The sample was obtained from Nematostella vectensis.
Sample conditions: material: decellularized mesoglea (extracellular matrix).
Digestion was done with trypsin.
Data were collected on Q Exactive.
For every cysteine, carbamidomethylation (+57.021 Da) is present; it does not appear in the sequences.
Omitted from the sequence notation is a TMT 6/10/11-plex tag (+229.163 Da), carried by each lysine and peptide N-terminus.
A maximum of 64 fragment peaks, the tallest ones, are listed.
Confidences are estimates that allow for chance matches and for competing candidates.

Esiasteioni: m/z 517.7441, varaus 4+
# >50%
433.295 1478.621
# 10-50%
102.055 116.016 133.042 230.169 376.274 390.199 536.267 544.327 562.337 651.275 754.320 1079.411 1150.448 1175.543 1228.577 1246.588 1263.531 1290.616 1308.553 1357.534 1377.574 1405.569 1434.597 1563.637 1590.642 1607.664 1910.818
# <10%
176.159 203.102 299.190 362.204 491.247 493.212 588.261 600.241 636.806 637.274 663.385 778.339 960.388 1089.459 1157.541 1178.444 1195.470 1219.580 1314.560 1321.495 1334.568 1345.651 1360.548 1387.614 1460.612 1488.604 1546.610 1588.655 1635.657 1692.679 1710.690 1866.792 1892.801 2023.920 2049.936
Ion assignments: no ion series assigned
Peptide candidates: unknown
Neutral mass: 2066.947 Da